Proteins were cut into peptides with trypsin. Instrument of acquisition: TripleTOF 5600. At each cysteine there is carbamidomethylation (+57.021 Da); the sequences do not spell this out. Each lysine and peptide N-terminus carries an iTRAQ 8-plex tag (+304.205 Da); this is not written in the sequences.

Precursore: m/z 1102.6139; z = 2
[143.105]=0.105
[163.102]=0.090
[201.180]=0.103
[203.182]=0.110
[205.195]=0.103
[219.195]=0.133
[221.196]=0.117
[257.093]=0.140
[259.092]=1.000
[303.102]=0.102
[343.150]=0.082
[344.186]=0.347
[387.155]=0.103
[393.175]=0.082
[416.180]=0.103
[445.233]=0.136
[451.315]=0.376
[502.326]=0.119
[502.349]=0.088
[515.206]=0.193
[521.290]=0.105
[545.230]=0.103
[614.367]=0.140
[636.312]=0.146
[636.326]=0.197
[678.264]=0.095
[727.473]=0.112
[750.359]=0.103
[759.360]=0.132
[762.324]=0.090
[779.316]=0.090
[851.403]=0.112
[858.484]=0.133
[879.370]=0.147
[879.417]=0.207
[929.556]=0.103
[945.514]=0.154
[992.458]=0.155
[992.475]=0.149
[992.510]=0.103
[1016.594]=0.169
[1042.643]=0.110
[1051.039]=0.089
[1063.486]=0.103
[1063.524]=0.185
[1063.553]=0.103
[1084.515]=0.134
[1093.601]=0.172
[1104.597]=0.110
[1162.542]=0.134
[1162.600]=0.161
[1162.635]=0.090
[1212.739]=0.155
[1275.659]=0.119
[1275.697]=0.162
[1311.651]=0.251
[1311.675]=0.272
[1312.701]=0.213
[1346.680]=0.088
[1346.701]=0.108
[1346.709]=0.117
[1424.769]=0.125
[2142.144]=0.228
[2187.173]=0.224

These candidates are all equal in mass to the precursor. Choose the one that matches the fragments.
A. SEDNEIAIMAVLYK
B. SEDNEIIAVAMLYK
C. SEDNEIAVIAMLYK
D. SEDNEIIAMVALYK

Option C, SEDNEIAVIAMLYK. b and y ion matches: 8 for A, 10 for B, 13 for C and 7 for D.

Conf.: confident, 99%
Identified fragments: y1 at 451.315 | b2 at 521.290 | b3 at 636.312 | y3 at 727.473 | b4 at 750.359 | y5 at 929.556 | b6 at 992.475 | y6 at 1042.643 | b7 at 1063.524 | parent-H2O++ at 1093.601 | b8 at 1162.600 | y8 at 1212.739 | b9 at 1275.659 | b10 at 1346.709